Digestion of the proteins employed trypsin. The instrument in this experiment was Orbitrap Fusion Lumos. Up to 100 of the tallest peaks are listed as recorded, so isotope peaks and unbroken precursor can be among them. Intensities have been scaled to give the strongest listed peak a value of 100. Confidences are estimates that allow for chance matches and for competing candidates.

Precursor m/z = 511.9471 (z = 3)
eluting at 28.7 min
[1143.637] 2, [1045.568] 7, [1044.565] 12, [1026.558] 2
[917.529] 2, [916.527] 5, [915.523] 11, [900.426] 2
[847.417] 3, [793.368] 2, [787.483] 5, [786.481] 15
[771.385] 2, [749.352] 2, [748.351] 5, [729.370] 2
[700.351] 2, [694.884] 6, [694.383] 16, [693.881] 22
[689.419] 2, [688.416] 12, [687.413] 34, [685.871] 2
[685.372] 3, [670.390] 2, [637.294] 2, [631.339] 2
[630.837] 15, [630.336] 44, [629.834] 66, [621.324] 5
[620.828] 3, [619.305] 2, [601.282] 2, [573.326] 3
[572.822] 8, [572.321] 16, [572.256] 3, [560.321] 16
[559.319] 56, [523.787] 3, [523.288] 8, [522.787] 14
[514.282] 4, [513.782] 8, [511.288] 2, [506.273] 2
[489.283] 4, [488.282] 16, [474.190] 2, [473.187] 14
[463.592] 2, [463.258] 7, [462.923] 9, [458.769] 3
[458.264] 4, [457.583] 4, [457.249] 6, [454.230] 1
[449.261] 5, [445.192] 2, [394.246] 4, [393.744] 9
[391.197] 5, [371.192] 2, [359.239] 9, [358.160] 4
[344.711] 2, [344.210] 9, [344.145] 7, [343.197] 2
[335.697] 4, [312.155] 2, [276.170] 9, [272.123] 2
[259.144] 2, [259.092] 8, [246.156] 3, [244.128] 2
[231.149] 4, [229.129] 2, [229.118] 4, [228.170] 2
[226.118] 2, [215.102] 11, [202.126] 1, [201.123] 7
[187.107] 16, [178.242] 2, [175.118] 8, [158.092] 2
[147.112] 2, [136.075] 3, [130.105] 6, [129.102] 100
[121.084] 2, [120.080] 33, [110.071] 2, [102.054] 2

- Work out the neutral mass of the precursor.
  1532.819 Da, obtained as 3 × (m/z − 1.00728).

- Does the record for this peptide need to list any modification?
  None to report.

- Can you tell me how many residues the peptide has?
  A total of 13 residues.

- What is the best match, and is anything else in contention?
  FKDVEEVKAEIAR - high, 99%

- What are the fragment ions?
  - y1, 175.118
- y2, 246.156
- y3, 359.239
- y4, 488.282
- y5, 559.319
- y6, 687.413
- y6^2+, 344.210
- y7, 786.481
- y7^2+, 393.744
- y8, 915.523
- y8^2+, 458.264
- y9, 1044.565
- y9^2+, 522.787
- y10, 1143.637
- y10^2+, 572.321
- y11^2+, 629.834
- y12^2+, 693.881
- y12^3+, 462.923
- b2, 276.170
- b3, 391.197
- b5, 619.305
- b6, 748.351
- b7, 847.417
- y1-17, 158.092
- y2-17, 229.129
- y6-17, 670.390
- y6-17^2+, 335.697
- y8-18^2+, 449.261
- y9-18, 1026.558
- y9-18^2+, 513.782
- y11-18^2+, 620.828
- y11-17^2+, 621.324
- y12-17^2+, 685.372
- b2-17, 259.144
- parent-17^3+, 506.273
- internal-DV-28, 187.107
- internal-VE-28, 201.123
- internal-DV, 215.102
- internal-VK, 228.170
- internal-VE, 229.118
- internal-KD, 244.128
- internal-EE, 259.092
- internal-KDV, 343.197
- internal-DVE, 344.145
- internal-VEE, 358.160
- internal-DVEE, 473.187
- imm. E, 102.054
- imm. F, 120.080
- imm. F isotope, 121.084
- internal-VE-28 isotope, 202.126
- y6^2+ isotope, 344.711
- y7^2+ isotope, 394.246
- y8^2+ isotope, 458.769
- y12^3+ isotope, 463.258
- y12^3+ 2nd isotope, 463.592
- internal-DVEE isotope, 474.190
- y4 isotope, 489.283
- y9-18^2+ isotope, 514.282
- y9^2+ isotope, 523.288
- y9^2+ 2nd isotope, 523.787
- y5 isotope, 560.321
- y10^2+ isotope, 572.822
- y10^2+ 2nd isotope, 573.326
- y11^2+ isotope, 630.336
- y11^2+ 2nd isotope, 630.837
- y11^2+ 3rd isotope, 631.339
- y12-17^2+ isotope, 685.871
- y6 isotope, 688.416
- y6 2nd isotope, 689.419
- y12^2+ isotope, 694.383
- y12^2+ 2nd isotope, 694.884
- b6 isotope, 749.352
- y7 isotope, 787.483
- y8 isotope, 916.527
- y8 2nd isotope, 917.529
- y9 isotope, 1045.568